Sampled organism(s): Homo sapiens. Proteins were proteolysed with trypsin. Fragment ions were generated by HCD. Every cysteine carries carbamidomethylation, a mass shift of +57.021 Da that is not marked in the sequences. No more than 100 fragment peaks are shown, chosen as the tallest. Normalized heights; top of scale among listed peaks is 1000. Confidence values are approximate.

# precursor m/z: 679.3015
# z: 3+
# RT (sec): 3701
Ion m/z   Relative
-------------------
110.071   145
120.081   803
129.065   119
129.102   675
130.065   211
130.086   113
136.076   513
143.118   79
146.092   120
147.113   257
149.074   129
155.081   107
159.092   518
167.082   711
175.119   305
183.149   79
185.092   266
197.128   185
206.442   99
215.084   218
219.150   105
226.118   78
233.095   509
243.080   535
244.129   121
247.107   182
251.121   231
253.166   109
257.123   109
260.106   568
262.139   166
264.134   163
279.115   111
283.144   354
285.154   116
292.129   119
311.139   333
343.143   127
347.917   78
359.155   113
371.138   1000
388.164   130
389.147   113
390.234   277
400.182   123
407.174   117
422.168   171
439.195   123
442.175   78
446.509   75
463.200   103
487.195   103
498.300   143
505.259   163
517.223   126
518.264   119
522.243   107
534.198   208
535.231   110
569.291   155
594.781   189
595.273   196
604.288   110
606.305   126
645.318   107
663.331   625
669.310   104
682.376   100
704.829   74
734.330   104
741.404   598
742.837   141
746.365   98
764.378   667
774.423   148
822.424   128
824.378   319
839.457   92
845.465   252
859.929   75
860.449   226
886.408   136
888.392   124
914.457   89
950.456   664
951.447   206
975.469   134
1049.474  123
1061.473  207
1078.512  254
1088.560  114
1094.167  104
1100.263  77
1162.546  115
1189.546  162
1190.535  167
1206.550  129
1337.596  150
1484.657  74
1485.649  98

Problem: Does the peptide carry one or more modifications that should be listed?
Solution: The answer is yes: deamidation on N13.

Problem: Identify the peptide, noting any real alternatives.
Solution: EMQYFMQQWTGTN(+0.98)KDK
Conf.: 99%

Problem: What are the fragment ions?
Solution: y(1) at 147.11, y(2) at 262.14, y(3) at 390.23, y(4) at 505.26, y(5) at 606.31, y(6) at 663.33, y(7) at 764.38, y(8) at 950.46, y(9) at 1078.51, y(11) at 1337.60, y(11)++ at 669.31, y(12) at 1484.66, y(12)++ at 742.84, y(13)++ at 824.38, y(14)++ at 888.39, b(3) at 389.15, y(1)-H2O at 129.10, y(1)-NH3 at 130.09, y(2)-H2O at 244.13, y(6)-H2O at 645.32, y(7)-H2O at 746.37, y(9)-NH3 at 1061.47, y(10)-NH3 at 1189.55, y(10)-H2O++ at 594.78, y(10)-NH3++ at 595.27, y(12)-NH3++ at 734.33, b(2)-H2O at 243.08, b(3)-H2O at 371.14, b(4)-H2O at 534.20, a(2) at 233.10, int. FM-CO at 251.12, int. QQ at 257.12, int. MQ at 260.11, int. QY-CO at 264.13, int. FM at 279.12, int. YF-CO at 283.14, int. QY at 292.13, int. YF at 311.14, int. N(+0.98)KD at 359.16, int. MQQ at 388.16, int. FMQ at 407.17, int. QYF at 439.20, int. YFM at 442.18, int. FMQQ at 535.23, imm. F at 120.08, imm. Y at 136.08, imm. W at 159.09, y(12) isotope at 1485.65

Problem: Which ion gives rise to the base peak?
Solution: The identity of the m/z 371.138 peak is b(3)-H2O: the first 3 residues (EMQ), charge 1+ after loss of water.

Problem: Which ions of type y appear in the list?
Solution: y1, y2, y3, y4, y5, y6, y7, y8, y9, y11, y12, y13 and y14.

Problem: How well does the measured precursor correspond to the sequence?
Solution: Referenced to the computed m/z of 679.3011, the error is +0.6 ppm.

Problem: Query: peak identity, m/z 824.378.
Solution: The signal at m/z 824.378 is annotated y(13)++: the last 13 residues (YFMQQWTGTNKDK), charge 2+.